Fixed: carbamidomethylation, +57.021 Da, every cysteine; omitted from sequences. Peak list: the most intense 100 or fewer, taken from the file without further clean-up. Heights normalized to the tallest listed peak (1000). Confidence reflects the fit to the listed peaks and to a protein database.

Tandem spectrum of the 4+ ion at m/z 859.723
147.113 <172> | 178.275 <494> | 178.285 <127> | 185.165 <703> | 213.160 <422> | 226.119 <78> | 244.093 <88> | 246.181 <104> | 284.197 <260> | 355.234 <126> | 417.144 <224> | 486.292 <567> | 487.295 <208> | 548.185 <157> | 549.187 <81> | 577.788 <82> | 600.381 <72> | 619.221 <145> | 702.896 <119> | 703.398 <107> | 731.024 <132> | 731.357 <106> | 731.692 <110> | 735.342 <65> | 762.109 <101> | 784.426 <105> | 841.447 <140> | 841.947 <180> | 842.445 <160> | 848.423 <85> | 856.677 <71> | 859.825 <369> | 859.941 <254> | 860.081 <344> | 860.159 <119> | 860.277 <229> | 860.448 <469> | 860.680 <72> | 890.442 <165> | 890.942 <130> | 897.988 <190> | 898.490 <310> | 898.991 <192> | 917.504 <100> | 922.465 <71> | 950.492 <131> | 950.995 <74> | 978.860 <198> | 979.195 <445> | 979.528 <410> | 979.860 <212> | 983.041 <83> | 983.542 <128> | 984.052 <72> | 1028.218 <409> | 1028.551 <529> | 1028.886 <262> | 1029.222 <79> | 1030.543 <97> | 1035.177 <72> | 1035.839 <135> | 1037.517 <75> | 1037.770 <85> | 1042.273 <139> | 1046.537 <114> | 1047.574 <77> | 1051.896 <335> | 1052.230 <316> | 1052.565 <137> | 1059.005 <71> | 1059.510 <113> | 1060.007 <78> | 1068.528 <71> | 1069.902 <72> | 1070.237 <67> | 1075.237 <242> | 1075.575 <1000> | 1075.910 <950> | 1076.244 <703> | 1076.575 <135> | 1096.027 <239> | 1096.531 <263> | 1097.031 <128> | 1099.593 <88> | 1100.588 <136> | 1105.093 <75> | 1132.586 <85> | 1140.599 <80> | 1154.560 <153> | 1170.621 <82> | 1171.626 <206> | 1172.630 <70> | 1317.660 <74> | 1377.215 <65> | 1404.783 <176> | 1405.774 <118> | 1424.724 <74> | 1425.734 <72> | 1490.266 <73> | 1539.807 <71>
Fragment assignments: {"147.113": "y1", "185.165": "a2", "213.160": "b2", "246.181": "y2", "284.197": "b3", "355.234": "b4", "702.896": "y12(2+)", "703.398": "y12(2+)+i", "784.426": "y13(2+)", "841.447": "y14(2+)", "841.947": "y14(2+)+i", "842.445": "y14(2+)+2i", "897.988": "y15(2+)", "898.490": "y15(2+)+i", "898.991": "y15(2+)+2i", "978.860": "y26(3+)", "979.195": "y26(3+)+i", "979.528": "y26(3+)+2i", "979.860": "y26(3+)+3i", "983.041": "y17(2+)", "983.542": "y17(2+)+i", "984.052": "y17(2+)+2i", "1075.237": "y29(3+)", "1404.783": "y12"}
What it could be: {"LVAAFGELRSLADQGIINYPYSTREVVNIVK": "good"}
Formula: C156H251N41O46; Share of listed intensity explained: 28%; Backbone bonds with an ion: 11 of 30; Protein match: von Willebrand factor A domain-containing protein 8 (VWA8, A3KMH1); Location: 955-985; Precursor neutral mass: 3434.863 Da; Residues whose order the peaks leave open: L1-V2, G6-Q14, G15-I16, P20-I29

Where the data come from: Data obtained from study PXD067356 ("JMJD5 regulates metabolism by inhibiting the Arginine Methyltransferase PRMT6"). Species listed for the study: Homo sapiens and Mus musculus. Sample conditions: genotype: JMJD5 catalytically dead mutant. The proteins underwent trypsin digestion. Which instrument and fragmentation? Orbitrap Fusion Lumos and HCD.